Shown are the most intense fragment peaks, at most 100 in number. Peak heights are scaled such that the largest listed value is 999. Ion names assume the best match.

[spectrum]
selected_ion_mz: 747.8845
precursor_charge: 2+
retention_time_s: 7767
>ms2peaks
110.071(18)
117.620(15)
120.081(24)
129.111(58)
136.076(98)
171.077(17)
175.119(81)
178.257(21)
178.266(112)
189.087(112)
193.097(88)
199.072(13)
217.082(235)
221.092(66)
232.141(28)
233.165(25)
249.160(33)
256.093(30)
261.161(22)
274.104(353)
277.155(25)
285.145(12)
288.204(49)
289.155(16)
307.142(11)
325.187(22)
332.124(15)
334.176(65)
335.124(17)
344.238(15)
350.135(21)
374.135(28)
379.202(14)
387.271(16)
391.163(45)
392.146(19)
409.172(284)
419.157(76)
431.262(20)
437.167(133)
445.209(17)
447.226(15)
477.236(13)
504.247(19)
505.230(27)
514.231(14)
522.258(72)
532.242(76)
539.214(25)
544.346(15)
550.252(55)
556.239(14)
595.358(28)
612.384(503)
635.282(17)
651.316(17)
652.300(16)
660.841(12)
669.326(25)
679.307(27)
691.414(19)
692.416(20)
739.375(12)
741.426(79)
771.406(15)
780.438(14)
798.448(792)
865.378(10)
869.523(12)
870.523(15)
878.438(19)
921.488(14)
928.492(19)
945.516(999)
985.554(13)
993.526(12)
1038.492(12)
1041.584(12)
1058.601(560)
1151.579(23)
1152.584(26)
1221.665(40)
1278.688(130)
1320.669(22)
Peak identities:
175.119	y1 +R
288.204	y2 +I
387.271	y3 +V
612.384	y5 +PQ
741.426	y6 +E
798.448	y7 +G
945.516	y8 +F
1058.601	y9 +L
1221.665	y10 +Y
1278.688	y11 +G
217.082	b2 +SE
274.104	b3 +G
437.167	b4 +Y
550.252	b5 +L
595.358	y5-17
780.438	y7-18
928.492	y8-17
1041.584	y9-17
199.072	b2-18
256.093	b3-18
419.157	b4-18
532.242	b5-18
679.307	b6-18
865.378	b8-18
189.087	a2
409.172	a4
522.258	a5
739.375	precursor-17^2
193.097	internal GY-28
221.092	internal GY
233.165	internal LF-28
249.160	internal YL-28
261.161	internal LF
277.155	internal YL
325.187	internal PQV
332.124	internal EGY-18
334.176	internal GYL
350.135	internal EGY
447.226	internal LFGE
120.081	Imm-F
136.076	Imm-Y
Candidates, best first: {"SEGYLFGEPQVIR": "99%"}
Calculated mass: 1493.7514 Da
Mass error: +2.0 ppm
Explained intensity: 85%
Cleavages seen: 10 of 12
Measured neutral mass: 1493.754 Da
Order not shown by the fragments: S1-E2, P9-Q10

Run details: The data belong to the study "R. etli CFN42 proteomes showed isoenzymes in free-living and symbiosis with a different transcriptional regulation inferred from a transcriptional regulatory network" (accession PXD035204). Material from Rhizobium etli CFN 42 was analysed. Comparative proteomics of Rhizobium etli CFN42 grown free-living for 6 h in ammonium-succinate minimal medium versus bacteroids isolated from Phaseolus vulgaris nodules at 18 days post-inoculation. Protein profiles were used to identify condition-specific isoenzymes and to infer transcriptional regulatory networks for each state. Sample details: strain: CFN42; material: free-living cells; setting: free-living culture; time: 6 h growth; medium: minimal medium with ammonium chloride and succinate. The enzyme used for digestion was trypsin. These are HCD spectra acquired on LTQ.